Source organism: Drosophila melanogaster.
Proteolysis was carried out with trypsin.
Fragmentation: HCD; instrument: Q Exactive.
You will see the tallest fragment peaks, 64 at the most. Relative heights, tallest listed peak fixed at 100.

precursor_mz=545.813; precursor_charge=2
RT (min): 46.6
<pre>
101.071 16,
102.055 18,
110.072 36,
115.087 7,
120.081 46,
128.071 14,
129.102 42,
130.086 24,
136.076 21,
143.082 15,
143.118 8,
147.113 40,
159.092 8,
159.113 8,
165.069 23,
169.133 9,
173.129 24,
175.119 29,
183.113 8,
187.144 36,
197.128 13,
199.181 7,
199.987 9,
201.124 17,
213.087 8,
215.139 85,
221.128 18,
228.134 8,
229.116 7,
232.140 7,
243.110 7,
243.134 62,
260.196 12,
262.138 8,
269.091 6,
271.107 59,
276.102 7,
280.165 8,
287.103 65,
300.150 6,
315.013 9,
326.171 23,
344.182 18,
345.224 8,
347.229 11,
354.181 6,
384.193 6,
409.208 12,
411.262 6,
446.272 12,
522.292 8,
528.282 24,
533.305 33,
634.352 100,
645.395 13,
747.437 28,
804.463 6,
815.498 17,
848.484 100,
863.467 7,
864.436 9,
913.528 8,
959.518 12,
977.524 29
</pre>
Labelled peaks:
  175.119 y1
  232.140 y2
  345.224 y3
  446.272 y4
  533.305 y5
  634.352 y6
  747.437 y7
  848.484 y8
  977.524 y9
  243.134 b2
  344.182 b3
  959.518 y9-H2O
  326.171 b3-H2O
  215.139 a2
  102.055 imm E
Suggested sequence: IETITSTLGR [good, 90%]
PTMs: none
Calculated mass: 1089.6030 Da
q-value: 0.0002
From protein: Protein claret segregational (ncd, P20480)
Neutral mass: 1089.611 Da
Residues the ladder does not order: none